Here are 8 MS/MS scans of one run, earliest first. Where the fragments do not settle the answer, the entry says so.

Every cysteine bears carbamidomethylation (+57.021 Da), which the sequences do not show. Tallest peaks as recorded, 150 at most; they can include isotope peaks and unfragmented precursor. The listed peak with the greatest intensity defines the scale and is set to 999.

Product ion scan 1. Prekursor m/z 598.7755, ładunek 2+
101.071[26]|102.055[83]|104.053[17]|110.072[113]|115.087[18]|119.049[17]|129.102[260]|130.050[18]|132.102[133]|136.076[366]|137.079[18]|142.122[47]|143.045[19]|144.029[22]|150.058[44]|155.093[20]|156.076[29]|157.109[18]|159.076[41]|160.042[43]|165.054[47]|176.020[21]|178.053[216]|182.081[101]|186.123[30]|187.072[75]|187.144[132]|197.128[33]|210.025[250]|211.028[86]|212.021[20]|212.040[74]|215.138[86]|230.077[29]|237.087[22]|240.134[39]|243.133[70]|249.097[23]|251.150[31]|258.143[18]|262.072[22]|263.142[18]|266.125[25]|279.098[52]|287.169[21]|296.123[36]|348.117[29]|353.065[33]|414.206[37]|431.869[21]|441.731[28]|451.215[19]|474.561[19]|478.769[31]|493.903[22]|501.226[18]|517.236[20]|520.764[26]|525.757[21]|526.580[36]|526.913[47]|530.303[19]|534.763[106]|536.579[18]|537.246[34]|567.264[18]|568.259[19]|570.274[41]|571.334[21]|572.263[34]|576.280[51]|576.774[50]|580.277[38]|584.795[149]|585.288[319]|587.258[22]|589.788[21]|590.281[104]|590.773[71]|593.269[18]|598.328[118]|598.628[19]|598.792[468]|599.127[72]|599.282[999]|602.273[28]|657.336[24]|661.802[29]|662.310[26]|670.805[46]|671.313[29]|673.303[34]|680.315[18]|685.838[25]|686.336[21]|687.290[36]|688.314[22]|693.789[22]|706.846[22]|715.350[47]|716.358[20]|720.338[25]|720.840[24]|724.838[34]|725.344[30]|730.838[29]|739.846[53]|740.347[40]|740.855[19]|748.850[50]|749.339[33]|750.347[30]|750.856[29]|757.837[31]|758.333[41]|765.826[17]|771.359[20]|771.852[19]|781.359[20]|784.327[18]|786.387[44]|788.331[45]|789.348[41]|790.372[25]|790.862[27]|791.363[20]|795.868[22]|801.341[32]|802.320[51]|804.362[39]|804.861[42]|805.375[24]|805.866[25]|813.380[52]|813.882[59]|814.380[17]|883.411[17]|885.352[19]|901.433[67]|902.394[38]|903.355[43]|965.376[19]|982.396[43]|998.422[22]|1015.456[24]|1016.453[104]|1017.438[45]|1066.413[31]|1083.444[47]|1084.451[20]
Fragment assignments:
- 182.081: y1
- 296.123: y2
- 982.396: y9
- 1083.444: y10
- 215.138: b2
- 715.350: b7
- 786.387: b8
- 901.433: b9
- 451.215: b9²⁺
- 1015.456: b10
- 279.098: y2-NH3
- 965.376: y9-NH3
- 1066.413: y10-NH3
- 197.128: b2-H2O
- 883.411: b9-H2O
- 998.422: b10-NH3
- 187.144: a2
- 102.055: Imm-E
- 136.076: Imm-Y
- 137.079: Imm-Y+i
- 716.358: b7+i
- 1084.451: y10+i
Possible identities:
* ITGKEDAAN(+0.98)NY	65%
* ITGKEDAANN(+0.98)Y	20%
These differ only in where the modification sits.

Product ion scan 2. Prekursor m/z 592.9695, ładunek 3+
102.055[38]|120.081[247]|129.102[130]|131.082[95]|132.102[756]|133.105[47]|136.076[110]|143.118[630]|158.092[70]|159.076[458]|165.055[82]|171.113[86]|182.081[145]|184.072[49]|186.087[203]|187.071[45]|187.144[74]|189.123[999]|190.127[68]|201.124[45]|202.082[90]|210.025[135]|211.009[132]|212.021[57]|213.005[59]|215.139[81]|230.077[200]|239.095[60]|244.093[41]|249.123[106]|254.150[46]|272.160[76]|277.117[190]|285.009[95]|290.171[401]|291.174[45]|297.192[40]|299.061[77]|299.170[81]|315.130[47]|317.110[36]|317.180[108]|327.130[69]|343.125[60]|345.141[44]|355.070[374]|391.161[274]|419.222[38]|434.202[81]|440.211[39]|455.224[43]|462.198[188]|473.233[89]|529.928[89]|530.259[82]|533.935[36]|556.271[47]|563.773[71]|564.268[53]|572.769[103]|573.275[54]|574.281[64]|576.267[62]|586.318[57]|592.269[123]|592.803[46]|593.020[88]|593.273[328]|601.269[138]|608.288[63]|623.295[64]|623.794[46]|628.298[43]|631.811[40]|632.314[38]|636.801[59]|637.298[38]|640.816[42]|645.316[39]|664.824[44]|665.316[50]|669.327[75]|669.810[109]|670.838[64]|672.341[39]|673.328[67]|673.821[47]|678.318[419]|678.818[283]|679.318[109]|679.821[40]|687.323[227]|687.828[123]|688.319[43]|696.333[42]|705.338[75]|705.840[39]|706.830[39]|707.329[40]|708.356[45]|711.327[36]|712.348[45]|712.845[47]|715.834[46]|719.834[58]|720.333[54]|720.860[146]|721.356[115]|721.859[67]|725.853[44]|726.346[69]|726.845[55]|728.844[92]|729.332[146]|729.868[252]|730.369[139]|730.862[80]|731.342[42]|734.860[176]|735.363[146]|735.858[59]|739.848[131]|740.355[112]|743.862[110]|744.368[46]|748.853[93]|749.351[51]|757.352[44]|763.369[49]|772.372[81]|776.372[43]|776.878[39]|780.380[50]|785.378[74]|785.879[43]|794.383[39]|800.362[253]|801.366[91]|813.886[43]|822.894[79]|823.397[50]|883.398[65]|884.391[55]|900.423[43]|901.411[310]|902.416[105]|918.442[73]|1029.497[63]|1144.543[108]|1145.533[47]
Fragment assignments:
- 132.102: y1
- 189.123: y2
- 290.171: y3
- 230.077: b2
- 317.110: b3
- 601.269: b5
- 729.332: b6
- 800.362: b7
- 901.411: b8
- 1029.497: b9
- 1144.543: b10
- 572.769: b10²⁺
- 608.288: b11²⁺
- 636.801: b12²⁺
- 687.323: b13²⁺
- 743.862: b14²⁺
- 794.383: b15²⁺
- 822.894: b16²⁺
- 171.113: y2-H2O
- 272.160: y3-H2O
- 883.398: b8-H2O
- 678.318: b13-H2O²⁺
- 734.860: b14-H2O²⁺
- 785.378: b15-H2O²⁺
- 813.886: b16-H2O²⁺
- 202.082: a2
- 573.275: a5
- 772.372: a7
- 131.082: internal GT-CO
- 159.076: internal GT
- 187.071: internal DA
- 187.144: internal TI-CO
- 215.139: internal TI
- 244.093: internal DAG
- 345.141: internal DAGT
- 133.105: y1+i
- 190.127: y2+i
- 291.174: y3+i
- 574.281: a5+i
- 637.298: b12²⁺+i
- 678.818: b13-H2O²⁺+i
- 679.318: b13-H2O²⁺+2i
- 679.821: b13-H2O²⁺+3i
- 687.828: b13²⁺+i
- 735.363: b14-H2O²⁺+i
- 735.858: b14-H2O²⁺+2i
- 744.368: b14²⁺+i
- 785.879: b15-H2O²⁺+i
- 801.366: b7+i
- 823.397: b16²⁺+i
- 902.416: b8+i
Possible identities:
* NDSQRQATKDAGTITGL via the M+1 peak	99%
Formula: C71H122N24O29 | Monoisotopic mass: 1774.8810 Da | From protein: Heat shock-related 70 kDa protein 2 (HSPA2, P54652) | Protein's organism: Homo sapiens

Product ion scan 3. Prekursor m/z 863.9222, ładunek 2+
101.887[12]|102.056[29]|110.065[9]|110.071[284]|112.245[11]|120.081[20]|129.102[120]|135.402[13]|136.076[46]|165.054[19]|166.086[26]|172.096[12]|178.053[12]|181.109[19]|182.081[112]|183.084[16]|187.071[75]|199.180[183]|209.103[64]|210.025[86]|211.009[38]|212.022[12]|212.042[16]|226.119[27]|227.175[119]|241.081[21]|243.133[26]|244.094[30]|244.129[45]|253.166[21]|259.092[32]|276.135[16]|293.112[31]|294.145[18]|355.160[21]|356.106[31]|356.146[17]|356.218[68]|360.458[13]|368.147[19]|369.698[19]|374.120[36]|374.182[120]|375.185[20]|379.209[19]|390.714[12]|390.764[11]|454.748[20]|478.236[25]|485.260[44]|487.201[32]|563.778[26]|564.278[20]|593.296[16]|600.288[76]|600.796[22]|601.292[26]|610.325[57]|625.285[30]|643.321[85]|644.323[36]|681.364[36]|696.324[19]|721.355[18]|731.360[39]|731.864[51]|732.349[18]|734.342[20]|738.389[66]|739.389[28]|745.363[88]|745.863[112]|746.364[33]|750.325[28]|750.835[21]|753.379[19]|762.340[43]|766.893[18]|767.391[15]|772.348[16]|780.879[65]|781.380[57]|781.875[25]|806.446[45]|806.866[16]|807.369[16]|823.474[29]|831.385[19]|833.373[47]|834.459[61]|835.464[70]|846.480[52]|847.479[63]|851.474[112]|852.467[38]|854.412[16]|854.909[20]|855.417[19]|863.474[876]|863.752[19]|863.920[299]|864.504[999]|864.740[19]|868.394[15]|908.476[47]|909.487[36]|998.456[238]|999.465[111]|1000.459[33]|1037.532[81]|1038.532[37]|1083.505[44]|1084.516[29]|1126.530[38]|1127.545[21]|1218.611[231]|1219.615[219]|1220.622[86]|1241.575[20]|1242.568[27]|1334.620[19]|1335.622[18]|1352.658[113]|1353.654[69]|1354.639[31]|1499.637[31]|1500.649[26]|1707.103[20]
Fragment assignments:
- 166.086: y1
- 374.182: y3
- 643.321: y6
- 772.348: y7
- 998.456: y9
- 563.778: y10²⁺
- 1241.575: y11
- 1499.637: y13
- 750.325: y13²⁺
- 806.866: y14²⁺
- 227.175: b2
- 356.218: b3
- 485.260: b4
- 600.288: b5
- 1083.505: b9
- 1352.658: b12
- 745.363: b13²⁺
- 780.879: b14²⁺
- 199.180: a2
- 854.412: precursor-H2O²⁺
- 854.909: precursor-NH3²⁺
- 356.106: internal EED-H2O
- 356.146: internal PEE
- 374.120: internal EED
- 487.201: internal LEED
- 625.285: internal PEEPTA
- 102.056: Imm-E
- 110.071: Imm-H
- 120.081: Imm-F
- 375.185: y3+i
- 564.278: y10²⁺+i
- 601.292: b5+i
- 644.323: y6+i
- 745.863: b13²⁺+i
- 746.364: b13²⁺+2i
- 781.380: b14²⁺+i
- 781.875: b14²⁺+2i
- 807.369: y14²⁺+i
- 855.417: precursor-NH3²⁺+i
- 999.465: y9+i
- 1084.516: b9+i
- 1242.568: y11+i
- 1353.654: b12+i
- 1500.649: y13+i
Possible identities:
* LLEEDKPEEPTAHAF via the M+1 peak	99%
Formula: C77H116N18O27 | Monoisotopic mass: 1724.8257 Da | From protein: Fatty acid synthase (FASN, P49327) | Protein's organism: Homo sapiens

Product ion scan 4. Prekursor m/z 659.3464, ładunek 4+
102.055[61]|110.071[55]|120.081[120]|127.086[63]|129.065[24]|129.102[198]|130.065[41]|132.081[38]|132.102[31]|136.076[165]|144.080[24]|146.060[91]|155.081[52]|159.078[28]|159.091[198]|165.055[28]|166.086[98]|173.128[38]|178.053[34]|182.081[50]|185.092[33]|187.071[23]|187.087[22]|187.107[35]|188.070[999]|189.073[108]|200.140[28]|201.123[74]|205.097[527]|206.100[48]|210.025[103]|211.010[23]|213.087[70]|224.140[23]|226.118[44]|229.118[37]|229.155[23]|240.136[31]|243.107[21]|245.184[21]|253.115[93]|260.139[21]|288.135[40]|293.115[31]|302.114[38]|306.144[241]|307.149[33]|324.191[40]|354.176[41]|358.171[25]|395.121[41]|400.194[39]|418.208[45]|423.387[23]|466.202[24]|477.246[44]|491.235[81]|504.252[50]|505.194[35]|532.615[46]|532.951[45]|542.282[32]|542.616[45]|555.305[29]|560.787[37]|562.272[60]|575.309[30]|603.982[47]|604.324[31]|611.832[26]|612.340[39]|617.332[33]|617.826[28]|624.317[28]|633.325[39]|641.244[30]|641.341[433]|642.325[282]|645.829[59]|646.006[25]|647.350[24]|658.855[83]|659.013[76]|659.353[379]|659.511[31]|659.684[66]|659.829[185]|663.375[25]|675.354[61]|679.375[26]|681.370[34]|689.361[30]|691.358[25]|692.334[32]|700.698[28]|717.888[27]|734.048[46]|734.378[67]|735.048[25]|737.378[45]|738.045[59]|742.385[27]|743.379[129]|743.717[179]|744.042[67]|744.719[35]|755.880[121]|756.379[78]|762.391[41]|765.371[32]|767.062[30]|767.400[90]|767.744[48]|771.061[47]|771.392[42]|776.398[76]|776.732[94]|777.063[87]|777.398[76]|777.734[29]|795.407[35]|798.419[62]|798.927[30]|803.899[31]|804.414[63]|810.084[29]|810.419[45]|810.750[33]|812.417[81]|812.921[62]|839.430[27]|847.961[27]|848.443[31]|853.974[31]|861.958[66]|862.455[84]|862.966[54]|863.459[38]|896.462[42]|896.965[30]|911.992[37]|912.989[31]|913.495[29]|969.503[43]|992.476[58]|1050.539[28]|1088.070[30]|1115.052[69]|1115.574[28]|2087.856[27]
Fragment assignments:
- 205.097: y1
- 306.144: y2
- 624.317: y15³⁺
- 155.081: b2
- 226.118: b3
- 354.176: b4
- 491.235: b5
- 562.272: b6
- 675.354: b7
- 762.391: b8
- 992.476: b10
- 560.787: b11²⁺
- 617.332: b12²⁺
- 681.370: b13²⁺
- 646.006: b18³⁺
- 743.379: b20³⁺
- 776.398: b21³⁺
- 810.084: b22³⁺
- 187.087: y1-H2O
- 288.135: y2-H2O
- 812.417: y13-NH3²⁺
- 853.974: b16-NH3²⁺
- 127.086: a2
- 505.194: internal PDYE
- 102.055: Imm-E
- 110.071: Imm-H
- 136.076: Imm-Y
- 159.091: Imm-W
- 206.100: y1+i
- 307.149: y2+i
- 743.717: b20³⁺+i
- 776.732: b21³⁺+i
- 777.063: b21³⁺+2i
- 777.398: b21³⁺+3i
- 810.419: b22³⁺+i
- 810.750: b22³⁺+2i
- 812.921: y13-NH3²⁺+i
Possible identities:
* GPAQHAISTEKIKAKYPDYEVTW via the M+2 peak	90%
Formula: C121H182N30O36 | Monoisotopic mass: 2631.3333 Da | From protein: 14 kDa phosphohistidine phosphatase (PHPT1, Q9NRX4) | Protein's organism: Homo sapiens

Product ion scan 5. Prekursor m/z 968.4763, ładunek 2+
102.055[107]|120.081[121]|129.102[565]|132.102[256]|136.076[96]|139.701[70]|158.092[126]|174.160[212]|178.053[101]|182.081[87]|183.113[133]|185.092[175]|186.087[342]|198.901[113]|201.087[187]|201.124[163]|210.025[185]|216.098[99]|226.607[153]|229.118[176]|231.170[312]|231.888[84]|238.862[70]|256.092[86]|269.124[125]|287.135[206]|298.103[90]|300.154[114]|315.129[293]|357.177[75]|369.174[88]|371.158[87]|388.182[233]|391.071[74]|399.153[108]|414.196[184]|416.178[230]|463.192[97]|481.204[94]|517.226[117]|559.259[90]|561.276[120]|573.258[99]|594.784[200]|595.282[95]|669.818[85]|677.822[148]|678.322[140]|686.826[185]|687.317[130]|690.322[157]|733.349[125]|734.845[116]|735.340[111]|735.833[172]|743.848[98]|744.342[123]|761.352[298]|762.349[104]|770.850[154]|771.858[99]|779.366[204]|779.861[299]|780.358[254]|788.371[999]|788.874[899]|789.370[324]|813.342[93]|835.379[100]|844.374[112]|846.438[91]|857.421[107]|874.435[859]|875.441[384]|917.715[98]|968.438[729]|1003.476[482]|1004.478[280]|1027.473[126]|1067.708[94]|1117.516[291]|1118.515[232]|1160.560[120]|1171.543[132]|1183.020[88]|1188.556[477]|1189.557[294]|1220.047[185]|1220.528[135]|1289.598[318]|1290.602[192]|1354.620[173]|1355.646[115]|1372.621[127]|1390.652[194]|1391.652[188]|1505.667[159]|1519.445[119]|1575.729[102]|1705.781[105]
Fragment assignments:
- 132.102: y1
- 231.170: y2
- 561.276: b4
- 690.322: b5
- 761.352: b6
- 874.435: b7
- 1003.476: b8
- 1117.516: b9
- 559.259: b9²⁺
- 1188.556: b10
- 594.784: b10²⁺
- 1289.598: b11
- 1390.652: b12
- 1575.729: b14
- 788.371: b14²⁺
- 857.421: b7-NH3
- 1171.543: b10-NH3
- 1372.621: b12-H2O
- 686.826: b12-H2O²⁺
- 687.317: b12-NH3²⁺
- 743.848: b13-H2O²⁺
- 744.342: b13-NH3²⁺
- 779.366: b14-H2O²⁺
- 779.861: b14-NH3²⁺
- 844.374: b15-NH3²⁺
- 102.055: a1
- 846.438: a7
- 1160.560: a10
- 158.092: internal NA-CO
- 186.087: internal NA
- 201.087: internal EA
- 201.124: internal EV-CO
- 216.098: internal TN
- 229.118: internal EV
- 269.124: internal NAT-H2O
- 287.135: internal NAT
- 300.154: internal AEV
- 315.129: internal ENA
- 357.177: internal IEN
- 388.182: internal NATT
- 414.196: internal NAEV
- 416.178: internal ENAT
- 120.081: Imm-F
- 595.282: b10²⁺+i
- 762.349: b6+i
- 780.358: b14-NH3²⁺+i
- 788.874: b14²⁺+i
- 789.370: b14²⁺+2i
- 875.441: b7+i
- 1004.478: b8+i
- 1118.515: b9+i
- 1189.557: b10+i
- 1290.602: b11+i
- 1391.652: b12+i
Possible identities:
* EFQREAIENATTNAEVL via the M+1 peak	99%
Formula: C82H131N23O31 | Monoisotopic mass: 1933.9381 Da | From protein: Charged multivesicular body protein 4a (CHMP4A, Q9BY43) | Protein's organism: Homo sapiens

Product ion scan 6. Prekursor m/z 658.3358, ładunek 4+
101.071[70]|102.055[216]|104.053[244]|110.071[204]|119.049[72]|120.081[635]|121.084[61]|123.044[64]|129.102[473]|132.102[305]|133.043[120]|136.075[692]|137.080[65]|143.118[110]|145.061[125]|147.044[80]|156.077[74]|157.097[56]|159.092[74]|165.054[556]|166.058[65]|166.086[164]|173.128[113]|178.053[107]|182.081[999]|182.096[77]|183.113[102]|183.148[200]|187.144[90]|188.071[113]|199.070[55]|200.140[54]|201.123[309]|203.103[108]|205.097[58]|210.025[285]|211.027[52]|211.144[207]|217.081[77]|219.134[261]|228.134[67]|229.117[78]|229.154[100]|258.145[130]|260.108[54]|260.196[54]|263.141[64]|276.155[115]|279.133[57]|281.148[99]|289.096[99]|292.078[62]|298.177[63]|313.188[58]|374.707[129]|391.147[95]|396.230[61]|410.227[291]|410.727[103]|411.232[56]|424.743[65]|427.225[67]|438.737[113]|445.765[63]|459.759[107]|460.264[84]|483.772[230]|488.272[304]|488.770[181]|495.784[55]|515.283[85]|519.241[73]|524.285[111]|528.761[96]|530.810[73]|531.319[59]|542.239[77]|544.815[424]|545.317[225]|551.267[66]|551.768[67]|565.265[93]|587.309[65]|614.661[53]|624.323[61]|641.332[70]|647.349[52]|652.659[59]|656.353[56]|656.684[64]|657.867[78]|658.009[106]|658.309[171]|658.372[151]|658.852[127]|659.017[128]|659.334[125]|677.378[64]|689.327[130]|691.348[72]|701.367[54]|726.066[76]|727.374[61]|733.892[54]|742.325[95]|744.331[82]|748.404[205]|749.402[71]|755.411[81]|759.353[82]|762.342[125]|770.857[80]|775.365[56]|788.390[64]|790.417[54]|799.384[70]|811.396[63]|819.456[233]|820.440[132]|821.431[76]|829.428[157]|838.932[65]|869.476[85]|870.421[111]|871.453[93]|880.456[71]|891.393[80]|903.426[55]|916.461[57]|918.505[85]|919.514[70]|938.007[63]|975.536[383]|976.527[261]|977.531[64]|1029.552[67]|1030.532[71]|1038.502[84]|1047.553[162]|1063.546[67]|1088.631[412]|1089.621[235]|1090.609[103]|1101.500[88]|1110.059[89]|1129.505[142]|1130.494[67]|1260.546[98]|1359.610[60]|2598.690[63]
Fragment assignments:
- 182.081: y1
- 281.148: y2
- 799.384: y6
- 870.421: y7
- 770.857: y13²⁺
- 677.378: b7
- 748.404: b8
- 374.707: b8²⁺
- 819.456: b9
- 410.227: b9²⁺
- 918.505: b10
- 459.759: b10²⁺
- 975.536: b11
- 488.272: b11²⁺
- 1088.631: b12
- 544.815: b12²⁺
- 263.141: y2-H2O
- 762.342: y13-NH3²⁺
- 871.453: b18-NH3²⁺
- 228.134: internal AVG
- 298.177: internal PLS
- 391.147: internal VCM
- 519.241: internal KVCM
- 102.055: Imm-E
- 104.053: Imm-M
- 110.071: Imm-H
- 133.043: Imm-C(cam)
- 136.075: Imm-Y
- 137.080: Imm-Y+i
- 410.727: b9²⁺+i
- 411.232: b9²⁺+2i
- 460.264: b10²⁺+i
- 488.770: b11²⁺+i
- 545.317: b12²⁺+i
- 749.402: b8+i
- 919.514: b10+i
Possible identities:
* KHVSPAGAAVGIPLSEDEAKVCMVY via the M+2 peak	90%
Formula: C115H186N30O36S2 | Monoisotopic mass: 2627.3087 Da | From protein: Bifunctional purine biosynthesis protein ATIC (ATIC, P31939) | Protein's organism: Homo sapiens

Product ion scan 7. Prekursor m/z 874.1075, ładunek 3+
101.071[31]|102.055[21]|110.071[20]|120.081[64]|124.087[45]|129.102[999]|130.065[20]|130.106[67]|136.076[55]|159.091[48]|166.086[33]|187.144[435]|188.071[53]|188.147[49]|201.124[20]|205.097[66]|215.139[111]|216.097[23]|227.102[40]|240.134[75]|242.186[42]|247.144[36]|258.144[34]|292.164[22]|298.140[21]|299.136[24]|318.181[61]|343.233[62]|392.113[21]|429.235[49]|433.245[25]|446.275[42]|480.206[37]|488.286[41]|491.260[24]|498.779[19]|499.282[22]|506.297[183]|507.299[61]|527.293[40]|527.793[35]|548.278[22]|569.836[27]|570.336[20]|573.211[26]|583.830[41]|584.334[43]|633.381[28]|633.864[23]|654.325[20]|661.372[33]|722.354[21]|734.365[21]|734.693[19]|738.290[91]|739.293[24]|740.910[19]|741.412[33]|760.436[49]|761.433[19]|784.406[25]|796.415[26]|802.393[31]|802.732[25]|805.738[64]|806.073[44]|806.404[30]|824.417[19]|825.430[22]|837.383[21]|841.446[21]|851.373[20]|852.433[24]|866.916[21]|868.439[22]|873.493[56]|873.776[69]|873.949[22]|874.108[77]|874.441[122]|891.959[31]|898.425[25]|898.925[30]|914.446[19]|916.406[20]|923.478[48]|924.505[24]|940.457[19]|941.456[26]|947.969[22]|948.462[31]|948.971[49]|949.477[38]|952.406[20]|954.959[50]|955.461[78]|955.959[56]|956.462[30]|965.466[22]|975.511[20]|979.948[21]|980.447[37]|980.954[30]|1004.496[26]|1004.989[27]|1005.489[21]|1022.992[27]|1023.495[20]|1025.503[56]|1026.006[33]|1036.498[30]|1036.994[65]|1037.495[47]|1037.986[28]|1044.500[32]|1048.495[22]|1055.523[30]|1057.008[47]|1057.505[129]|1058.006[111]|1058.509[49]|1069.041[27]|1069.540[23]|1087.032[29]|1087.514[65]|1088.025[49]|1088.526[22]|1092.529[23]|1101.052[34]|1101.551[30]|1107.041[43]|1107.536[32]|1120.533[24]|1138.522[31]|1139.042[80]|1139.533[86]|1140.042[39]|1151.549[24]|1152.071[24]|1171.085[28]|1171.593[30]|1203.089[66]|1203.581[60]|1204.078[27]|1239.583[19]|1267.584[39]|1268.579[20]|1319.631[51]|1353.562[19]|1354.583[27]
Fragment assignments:
- 205.097: y1
- 318.181: y2
- 446.275: y3
- 722.354: y5
- 837.383: y6
- 952.406: y7
- 1354.583: y10
- 1057.505: y17²⁺
- 1139.042: y18²⁺
- 1203.089: y19²⁺
- 802.393: y19³⁺
- 215.139: b2
- 343.233: b3
- 506.297: b4
- 741.412: b13²⁺
- 891.959: b15²⁺
- 1022.992: b17²⁺
- 1087.514: b18²⁺
- 1151.549: b19²⁺
- 1025.503: y17-CH4SO²⁺
- 1048.495: y17-H2O²⁺
- 1171.085: y19-CH4SO²⁺
- 488.286: b4-H2O
- 825.430: b14-H2O²⁺
- 940.457: b16-H2O²⁺
- 187.144: a2
- 852.433: precursor-CH4SO³⁺
- 392.113: internal DM(+15.99)E
- 102.055: Imm-E
- 110.071: Imm-H
- 136.076: Imm-Y
- 159.091: Imm-W
- 188.147: a2+i
- 507.299: b4+i
- 802.732: y19³⁺+i
- 1023.495: b17²⁺+i
- 1026.006: y17-CH4SO²⁺+i
- 1058.006: y17²⁺+i
- 1058.509: y17²⁺+2i
- 1088.025: b18²⁺+i
- 1088.526: b18²⁺+2i
- 1171.593: y19-CH4SO²⁺+i
- 1203.581: y19²⁺+i
- 1204.078: y19²⁺+2i
Possible identities:
* TLKYPIEHGIITN(+0.98)WDDM(+15.99)EKIW via the M+1 peak	65%
* TLKYPIEHGIITNWDDM(+15.99)EKIW via the M+2 peak	25%
A deamidated peptide is hard to tell from a heavier isotope of the unmodified one.

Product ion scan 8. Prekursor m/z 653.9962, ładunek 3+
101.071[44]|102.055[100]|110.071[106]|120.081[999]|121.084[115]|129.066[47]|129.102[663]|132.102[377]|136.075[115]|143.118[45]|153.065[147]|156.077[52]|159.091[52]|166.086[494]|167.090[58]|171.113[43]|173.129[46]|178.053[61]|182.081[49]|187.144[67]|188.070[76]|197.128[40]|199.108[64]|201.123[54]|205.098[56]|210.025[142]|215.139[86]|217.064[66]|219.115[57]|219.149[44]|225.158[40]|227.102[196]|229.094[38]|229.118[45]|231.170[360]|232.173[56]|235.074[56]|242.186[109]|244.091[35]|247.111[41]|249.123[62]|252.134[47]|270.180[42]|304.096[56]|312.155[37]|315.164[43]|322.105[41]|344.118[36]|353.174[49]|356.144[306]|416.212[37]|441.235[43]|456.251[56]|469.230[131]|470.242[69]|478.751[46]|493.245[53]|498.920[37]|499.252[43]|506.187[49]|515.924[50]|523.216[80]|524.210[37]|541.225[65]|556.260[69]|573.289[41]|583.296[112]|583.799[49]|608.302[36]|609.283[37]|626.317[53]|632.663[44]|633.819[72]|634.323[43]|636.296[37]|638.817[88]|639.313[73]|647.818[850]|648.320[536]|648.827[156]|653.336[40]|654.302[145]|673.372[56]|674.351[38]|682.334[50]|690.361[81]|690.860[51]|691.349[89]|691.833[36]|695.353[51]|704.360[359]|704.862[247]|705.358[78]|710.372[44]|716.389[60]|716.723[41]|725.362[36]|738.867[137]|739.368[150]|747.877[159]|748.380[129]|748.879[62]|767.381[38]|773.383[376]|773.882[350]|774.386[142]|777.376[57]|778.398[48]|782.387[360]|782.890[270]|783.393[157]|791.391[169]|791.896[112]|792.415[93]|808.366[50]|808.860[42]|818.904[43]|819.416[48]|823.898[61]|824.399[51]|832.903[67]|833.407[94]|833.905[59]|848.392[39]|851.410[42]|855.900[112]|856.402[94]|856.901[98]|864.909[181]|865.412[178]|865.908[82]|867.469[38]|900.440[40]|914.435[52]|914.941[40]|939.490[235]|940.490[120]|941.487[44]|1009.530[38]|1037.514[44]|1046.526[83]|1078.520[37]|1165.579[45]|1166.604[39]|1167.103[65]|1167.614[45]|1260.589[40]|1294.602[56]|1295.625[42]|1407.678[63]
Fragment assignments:
- 132.102: y1
- 231.170: y2
- 315.164: b3
- 416.212: b4
- 792.415: b7
- 939.490: b8
- 470.242: b8²⁺
- 1165.579: b10
- 583.296: b10²⁺
- 647.818: b11²⁺
- 704.360: b12²⁺
- 747.877: b13²⁺
- 791.391: b14²⁺
- 864.909: b15²⁺
- 914.435: b16²⁺
- 638.817: b11-H2O²⁺
- 695.353: b12-H2O²⁺
- 738.867: b13-H2O²⁺
- 739.368: b13-NH3²⁺
- 782.387: b14-H2O²⁺
- 855.900: b15-H2O²⁺
- 173.129: internal IS-CO
- 199.108: internal PE-CO
- 201.123: internal IS
- 217.064: internal SM(+15.99)-H2O
- 219.115: internal M(+15.99)V-CO
- 227.102: internal PE
- 235.074: internal SM(+15.99)
- 247.111: internal M(+15.99)V
- 249.123: internal TF
- 304.096: internal SSM(+15.99)-H2O
- 322.105: internal SSM(+15.99)
- 356.144: internal PEE
- 469.230: internal PEEI
- 493.245: internal TFFP
- 556.260: internal PEEIS
- 102.055: Imm-E
- 120.081: Imm-F
- 121.084: Imm-F+i
- 232.173: y2+i
- 583.799: b10²⁺+i
- 639.313: b11-H2O²⁺+i
- 648.320: b11²⁺+i
- 648.827: b11²⁺+2i
- 704.862: b12²⁺+i
- 705.358: b12²⁺+2i
- 748.380: b13²⁺+i
- 748.879: b13²⁺+2i
- 782.890: b14-H2O²⁺+i
- 783.393: b14-H2O²⁺+2i
- 791.896: b14²⁺+i
- 856.402: b15-H2O²⁺+i
- 856.901: b15-H2O²⁺+2i
- 865.412: b15²⁺+i
- 865.908: b15²⁺+2i
- 914.941: b16²⁺+i
- 940.490: b8+i
- 941.487: b8+2i
Possible identities:
* KGETKTFFPEEISSM(+15.99)VL via the M+1 peak	99%
Formula: C88H139N19O29S | Monoisotopic mass: 1957.9707 Da | From protein: Heat shock-related 70 kDa protein 2 (HSPA2, P54652) | Protein's organism: Homo sapiens

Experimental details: The origin of the sample is Homo sapiens. The sample: material: prefrontal cortex, sarkosyl-insoluble filament extract; clinical group: FTLD-TDP type C; extract: sarkosyl-insoluble, chymotrypsin digest; fraction: 1. Proteolytic enzyme: chymotrypsin. The spectra come from Q Exactive Plus, and fragmentation was by HCD.